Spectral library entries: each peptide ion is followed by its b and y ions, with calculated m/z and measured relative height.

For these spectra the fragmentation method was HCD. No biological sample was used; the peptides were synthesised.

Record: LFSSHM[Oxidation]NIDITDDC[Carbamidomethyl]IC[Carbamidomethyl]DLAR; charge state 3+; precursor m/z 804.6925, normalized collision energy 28
175.119 22 y1
246.156 15 y2
261.160 22 b2
359.240 14 y3
474.267 19 y4
531.240 41 b9(2+)
587.782 4 b10(2+)
619.761 10 y10(2+)
634.298 100 y5
638.306 11 b11(2+)
695.819 4 b12(2+)
747.382 41 y6
833.348 16 b14(2+)
833.361 16 b7
907.412 31 y7
946.445 20 b8
1022.439 35 y8
1061.472 59 b9
1137.466 51 y9
1174.556 27 b10
1238.514 40 y10
1351.598 5 y11
1466.625 4 y12

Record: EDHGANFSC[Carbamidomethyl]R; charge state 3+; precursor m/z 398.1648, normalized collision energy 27
175.119 33 y1
335.150 58 y2
422.182 100 y3
510.194 13 b5
624.237 20 b6

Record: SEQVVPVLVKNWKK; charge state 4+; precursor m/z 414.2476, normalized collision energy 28
147.113 27 y1
217.082 14 b2
268.169 2 y6(3+)
275.208 2 y2
345.140 47 b3
371.238 29 y9(3+)
401.750 5 y6(2+)
444.209 41 b4
458.292 28 y7(2+)
507.827 18 y8(2+)
543.277 3 b5
556.353 100 y9(2+)
575.330 6 y4
605.887 2 y10(2+)
703.425 10 y5
802.493 10 y6
915.577 16 y7

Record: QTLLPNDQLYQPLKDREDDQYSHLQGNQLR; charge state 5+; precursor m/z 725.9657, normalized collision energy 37
175.119 36 y1
230.114 27 b2
288.203 8 y2
343.198 18 b3
414.738 2 y7(2+)
416.262 4 y3
456.282 10 b4
483.267 26 y8(2+)
526.783 9 y9(2+)
530.305 8 y4
568.264 16 y14(3+)
587.326 62 y5
608.315 4 y10(2+)
620.298 3 y15(3+)
667.377 3 b6
672.344 11 y11(2+)
701.339 6 y17(3+)
715.385 100 y6
729.858 12 y12(2+)
771.384 41 y19(3+)
814.070 2 y20(3+)
828.469 77 y7
868.425 9 y21(3+)
906.119 6 y22(3+)
910.463 3 b8
929.943 14 y15(2+)
962.518 4 b16(2+)
965.528 23 y8
987.457 11 y16(2+)
1025.162 3 y25(3+)
1051.504 8 y17(2+)
1052.560 21 y9
1057.513 2 y26(3+)
1108.046 5 y18(2+)
1113.539 2 b28(3+)
1156.573 48 y19(2+)
1215.623 6 y10
1220.602 3 y20(2+)
1302.134 7 y21(2+)
1343.682 11 y11

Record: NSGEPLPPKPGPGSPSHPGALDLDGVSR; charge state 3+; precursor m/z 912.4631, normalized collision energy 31
175.119 5 y1
202.082 27 b2
259.104 11 b3
388.146 28 b4
418.241 38 y4
485.199 7 b5
533.268 3 y5
550.291 31 y11(2+)
598.283 12 b6
618.820 5 y12(2+)
646.352 21 y6
710.863 7 y14(2+)
761.379 8 y7
818.908 5 b17(2+)
831.416 7 y17(2+)
874.463 9 y8
908.453 40 y19(2+)
945.500 6 y9
972.500 6 y20(2+)
988.005 3 b21(2+)
1002.521 10 y10
1021.027 13 y21(2+)
1069.553 100 y22(2+)
1099.574 73 y11
1126.095 3 y23(2+)
1159.574 3 b24(2+)
1174.621 27 y24(2+)
1236.633 5 y12
1323.665 3 y13
1420.718 6 y14
1499.749 4 b16
1636.808 4 b17
1815.898 4 y19

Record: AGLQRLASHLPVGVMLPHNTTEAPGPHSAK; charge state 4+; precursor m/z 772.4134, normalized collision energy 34
147.113 9 y1
242.150 3 b3
305.182 10 y3
347.188 3 y7(2+)
442.241 3 y4
467.764 100 b9(2+)
524.307 54 b10(2+)
539.294 7 y5
572.833 3 b11(2+)
596.302 7 y17(3+)
596.315 7 y6
615.309 4 y18(3+)
622.367 6 b12(2+)
650.878 8 b13(2+)
673.826 7 y13(2+)
680.683 10 y20(3+)
693.368 52 y7
700.412 13 b14(2+)
710.431 14 b7
722.352 32 y14(2+)
764.405 21 y8
765.932 14 b15(2+)
778.894 9 y15(2+)
797.463 44 b8
822.474 7 b16(2+)
844.415 16 y16(2+)
893.448 12 y9
922.460 27 y18(2+)
934.522 47 b9
971.994 8 y19(2+)
994.495 10 y10
1020.520 48 y20(2+)
1047.606 42 b10
1095.543 15 y11
1209.586 16 y12
1346.645 4 y13
1443.698 35 y14

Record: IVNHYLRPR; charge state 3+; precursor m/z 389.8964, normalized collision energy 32
175.119 60 y1
213.160 5 b2
272.172 30 y2
352.714 10 y5(2+)
421.243 42 y6(2+)
478.265 92 y7(2+)
527.799 100 y8(2+)
541.357 13 y4
704.420 22 y5
841.479 3 y6

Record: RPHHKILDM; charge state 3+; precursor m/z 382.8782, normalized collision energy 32
150.058 67 y1
254.161 100 b2
265.085 19 y2
328.691 68 b5(2+)
385.233 35 b6(2+)
391.220 43 b3
441.775 10 b7(2+)
499.288 7 b8(2+)
528.279 48 b4
656.374 15 b5

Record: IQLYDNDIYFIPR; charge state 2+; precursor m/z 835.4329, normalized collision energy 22
242.150 81 b2
272.172 74 y2
355.234 41 b3
385.256 21 y3
532.324 13 y4
695.388 37 y5
714.862 16 y11(2+)
778.891 36 y12(2+)
808.472 12 y6
923.499 11 y7
1037.542 18 y8
1152.568 42 y9
1285.610 13 b10
1315.632 58 y10
1398.694 23 b11
1428.716 100 y11

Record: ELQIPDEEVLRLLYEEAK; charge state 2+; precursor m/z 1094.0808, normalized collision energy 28
218.150 15 y2
347.193 9 y3
371.193 83 b3
476.235 13 y4
484.277 10 b4
639.298 19 y5
852.446 67 y14(2+)
865.467 6 y7
908.988 24 y15(2+)
973.017 12 y16(2+)
985.509 7 b16(2+)
1021.568 6 y8
1134.652 7 y9
1322.695 6 b11
1491.805 12 y12
1548.863 9 b13
1703.885 100 y14
1711.927 8 b14
1816.969 11 y15
1840.969 6 b15